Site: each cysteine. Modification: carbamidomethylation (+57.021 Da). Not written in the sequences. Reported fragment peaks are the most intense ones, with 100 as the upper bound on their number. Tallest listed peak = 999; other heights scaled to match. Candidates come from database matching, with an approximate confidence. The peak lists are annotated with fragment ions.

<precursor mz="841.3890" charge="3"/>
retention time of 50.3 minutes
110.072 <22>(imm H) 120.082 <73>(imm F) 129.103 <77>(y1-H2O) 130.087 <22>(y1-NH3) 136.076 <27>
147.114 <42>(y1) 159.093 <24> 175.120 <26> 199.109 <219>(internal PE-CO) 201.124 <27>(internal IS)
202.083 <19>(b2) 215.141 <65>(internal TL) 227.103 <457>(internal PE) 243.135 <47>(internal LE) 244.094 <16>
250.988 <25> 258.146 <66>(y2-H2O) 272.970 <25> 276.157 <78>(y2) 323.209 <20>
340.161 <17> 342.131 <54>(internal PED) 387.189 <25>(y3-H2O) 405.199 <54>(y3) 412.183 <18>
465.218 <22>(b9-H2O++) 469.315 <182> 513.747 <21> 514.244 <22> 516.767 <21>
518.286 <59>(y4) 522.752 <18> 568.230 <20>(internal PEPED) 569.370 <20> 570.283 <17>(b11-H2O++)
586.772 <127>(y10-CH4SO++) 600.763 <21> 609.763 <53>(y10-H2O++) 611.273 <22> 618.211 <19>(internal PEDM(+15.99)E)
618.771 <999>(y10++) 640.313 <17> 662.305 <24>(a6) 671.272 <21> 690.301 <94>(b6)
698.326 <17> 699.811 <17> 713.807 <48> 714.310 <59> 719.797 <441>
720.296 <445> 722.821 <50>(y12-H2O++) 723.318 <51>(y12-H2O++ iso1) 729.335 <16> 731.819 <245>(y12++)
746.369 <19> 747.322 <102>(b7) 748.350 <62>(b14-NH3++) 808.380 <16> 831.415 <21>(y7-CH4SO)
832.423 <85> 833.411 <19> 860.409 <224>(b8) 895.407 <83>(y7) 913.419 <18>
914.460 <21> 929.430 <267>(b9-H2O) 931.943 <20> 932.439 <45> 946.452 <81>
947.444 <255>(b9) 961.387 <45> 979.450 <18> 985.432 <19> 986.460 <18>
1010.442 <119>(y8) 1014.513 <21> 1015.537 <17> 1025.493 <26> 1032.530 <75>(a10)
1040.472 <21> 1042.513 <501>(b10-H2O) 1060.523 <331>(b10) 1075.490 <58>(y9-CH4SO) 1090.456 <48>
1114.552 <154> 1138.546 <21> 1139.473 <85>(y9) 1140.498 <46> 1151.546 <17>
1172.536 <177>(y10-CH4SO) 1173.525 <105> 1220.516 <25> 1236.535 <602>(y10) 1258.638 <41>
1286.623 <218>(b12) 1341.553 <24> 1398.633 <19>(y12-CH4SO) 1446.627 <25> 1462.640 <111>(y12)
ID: SNGFFHGISIPEPEDM(+15.99)ETLEEK
ID confidence: 99%
Modifications: oxidation on M16
Mass error: +5.3 ppm
Explained intensity: 71%
Bonds covered: 14 of 21
Protein match: Cyclin-dependent kinase-like 4 (CDKL4, Q5MAI5)
Measured neutral mass: 2521.145 Da
Residues the ladder does not order: S1-N2, G3-H6, P11-E12, M16-T18

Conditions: In terms of species, the sample is from Homo sapiens. The protein sample was treated with trypsin for digestion. The experiment used HCD for fragmentation.